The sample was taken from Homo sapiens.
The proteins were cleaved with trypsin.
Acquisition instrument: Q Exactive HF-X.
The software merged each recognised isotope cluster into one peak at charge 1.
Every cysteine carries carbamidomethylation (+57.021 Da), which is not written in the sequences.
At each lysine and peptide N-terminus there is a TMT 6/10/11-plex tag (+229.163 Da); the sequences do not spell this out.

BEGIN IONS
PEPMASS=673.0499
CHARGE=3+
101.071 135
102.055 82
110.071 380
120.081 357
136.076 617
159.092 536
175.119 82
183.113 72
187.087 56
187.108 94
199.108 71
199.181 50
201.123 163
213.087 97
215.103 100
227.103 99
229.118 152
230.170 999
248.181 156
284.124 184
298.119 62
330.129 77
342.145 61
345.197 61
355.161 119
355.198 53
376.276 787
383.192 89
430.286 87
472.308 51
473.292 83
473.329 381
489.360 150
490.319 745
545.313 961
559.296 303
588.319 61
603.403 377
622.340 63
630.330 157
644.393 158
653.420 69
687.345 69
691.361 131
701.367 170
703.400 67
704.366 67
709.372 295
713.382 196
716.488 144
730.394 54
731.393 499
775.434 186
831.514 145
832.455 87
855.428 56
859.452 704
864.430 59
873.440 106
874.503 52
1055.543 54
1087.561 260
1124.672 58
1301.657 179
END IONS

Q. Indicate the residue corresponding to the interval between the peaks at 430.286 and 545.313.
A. With a residue mass of 115.027, aspartate (D) matches the gap of 115.027.

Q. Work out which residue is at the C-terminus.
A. Lysine, K.

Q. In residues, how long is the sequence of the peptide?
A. It contains 13 residues.

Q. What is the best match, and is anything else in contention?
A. SLDWQIDVDLLNK
Confidence: confident, 99%

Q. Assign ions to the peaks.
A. 230.170 tag ion, 545.313 b3, 376.276 y1, 490.319 y2, 859.452 b5, 159.092 immonium W, 731.393 b4, 603.403 y3, 1087.561 b7, 713.382 b4-H2O, 1301.657 b9, 201.123 int(LD-CO), 229.118 int(LD), 831.514 y5, 716.488 y4, 101.071 immonium Q, 215.103 int(DV), 187.108 int(DV-CO), 430.286 b2, 473.292 y2-NH3, 330.129 int(DVD), 703.400 a4, 472.308 y2-H2O

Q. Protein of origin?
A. 26S proteasome non-ATPase regulatory subunit 6 (PSMD6, Q15008), residues 60 to 72.

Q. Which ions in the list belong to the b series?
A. b2, b3, b4, b5, b7 and b9.